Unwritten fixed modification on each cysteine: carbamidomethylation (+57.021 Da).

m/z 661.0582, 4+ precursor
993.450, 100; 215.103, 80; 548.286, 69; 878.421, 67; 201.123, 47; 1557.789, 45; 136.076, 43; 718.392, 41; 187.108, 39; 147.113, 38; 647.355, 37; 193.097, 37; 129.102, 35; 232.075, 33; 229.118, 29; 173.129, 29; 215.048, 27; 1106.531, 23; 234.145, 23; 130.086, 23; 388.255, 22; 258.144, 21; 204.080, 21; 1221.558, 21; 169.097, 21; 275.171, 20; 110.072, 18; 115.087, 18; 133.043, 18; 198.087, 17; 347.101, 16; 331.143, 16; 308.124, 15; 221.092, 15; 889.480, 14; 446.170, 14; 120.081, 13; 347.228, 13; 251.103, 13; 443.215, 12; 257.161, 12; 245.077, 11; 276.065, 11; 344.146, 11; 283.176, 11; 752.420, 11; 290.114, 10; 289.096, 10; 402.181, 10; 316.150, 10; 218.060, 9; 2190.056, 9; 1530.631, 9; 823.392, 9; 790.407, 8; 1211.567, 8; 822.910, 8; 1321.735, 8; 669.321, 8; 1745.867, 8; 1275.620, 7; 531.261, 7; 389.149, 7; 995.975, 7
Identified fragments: [(147.113, "y1 +K"), (234.145, "y2 +S"), (347.228, "y3 +L"), (752.420, "y6 +YEI"), (889.480, "y7 +H"), (1275.620, "y11"), (1557.789, "y14 +PGK"), (822.910, "y15(2+) +S"), (1745.867, "y16 +T"), (2190.056, "y20"), (232.075, "b2 +AC"), (289.096, "b3 +G"), (129.102, "y1-H2O"), (130.086, "y1-NH3"), (204.080, "a2"), (283.176, "int(PGK)"), (290.114, "int(GYS-H2O)"), (308.124, "int(GYS)"), (316.150, "int(SLD)"), (110.072, "imm(H)"), (133.043, "imm(C(cam))"), (136.076, "imm(Y)")]
Best candidate: ACGYSLDETSPGKDEAAHYEILSK
Estimated confidence: very high
Not ruled out: -
PTMs: only the fixed ones | Theoretical neutral mass: 2640.2014 Da | Share of listed intensity explained: 30% | Measured neutral mass: 2640.204 Da

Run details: Organisms in this study: Spodoptera frugiperda and Trichoplusia ni. The digest was prepared with trypsin. Fragment peaks have been charge-reduced to 1+ wherever their charge could be determined.